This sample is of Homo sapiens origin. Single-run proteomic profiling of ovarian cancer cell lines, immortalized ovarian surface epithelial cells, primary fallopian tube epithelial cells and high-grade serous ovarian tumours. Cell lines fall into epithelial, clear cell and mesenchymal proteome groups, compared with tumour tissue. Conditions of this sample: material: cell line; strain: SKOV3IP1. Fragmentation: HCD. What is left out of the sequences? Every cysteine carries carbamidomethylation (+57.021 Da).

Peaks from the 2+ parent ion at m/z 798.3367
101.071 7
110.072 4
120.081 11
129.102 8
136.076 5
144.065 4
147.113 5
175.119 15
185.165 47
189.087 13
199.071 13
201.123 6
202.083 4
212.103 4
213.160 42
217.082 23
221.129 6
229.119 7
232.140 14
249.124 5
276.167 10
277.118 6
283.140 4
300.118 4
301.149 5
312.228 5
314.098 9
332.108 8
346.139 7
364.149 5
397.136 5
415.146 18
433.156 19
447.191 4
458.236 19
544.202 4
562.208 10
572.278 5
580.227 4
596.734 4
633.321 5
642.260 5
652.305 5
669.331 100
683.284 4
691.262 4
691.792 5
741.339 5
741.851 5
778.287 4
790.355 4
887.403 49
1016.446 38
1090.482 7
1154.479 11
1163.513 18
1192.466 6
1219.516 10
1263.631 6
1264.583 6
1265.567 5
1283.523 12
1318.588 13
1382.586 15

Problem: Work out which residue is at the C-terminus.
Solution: Arginine, i.e. R.

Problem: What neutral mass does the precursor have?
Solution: Subtract 1.00728 from the m/z and multiply the result by 2: 1594.659 Da.

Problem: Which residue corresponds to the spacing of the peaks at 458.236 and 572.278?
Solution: The interval measures 114.042 and matches asparagine (N), residue mass 114.043.

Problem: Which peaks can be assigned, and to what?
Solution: y1 = 175.119 | y2 = 232.140 | y4 = 458.236 | y5 = 572.278 | y6 = 669.331 | y8 = 887.403 | y9 = 1016.446 | y10 = 1163.513 | b2 = 217.082 | b3 = 332.108 | b4 = 433.156 | b5 = 580.227 | y6-NH3 = 652.305 | b2-H2O = 199.071 | b3-H2O = 314.098 | b4-H2O = 415.146 | b5-H2O = 562.208 | b6-H2O = 691.262 | b7-H2O = 778.287 | a2 = 189.087 | internal PN = 212.103 | internal TF-CO = 221.129 | internal TF = 249.124 | internal FE = 277.118 | internal DTF-H2O = 346.139 | internal DTF = 364.149 | immonium F = 120.081

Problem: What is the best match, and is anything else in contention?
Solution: N(deam)TDTFESMPNPEGR
Probability: 0.99
Other candidates: none found

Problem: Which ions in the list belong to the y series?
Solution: y1, y2, y4, y5, y6, y8, y9 and y10.

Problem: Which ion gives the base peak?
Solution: m/z 669.331: y6, the last 6 residues (PNPEGR), charge 1+.

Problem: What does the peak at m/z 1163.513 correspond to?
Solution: What appears at m/z 1163.513 is y10, namely the last 10 residues (FESMPNPEGR), charge 1+.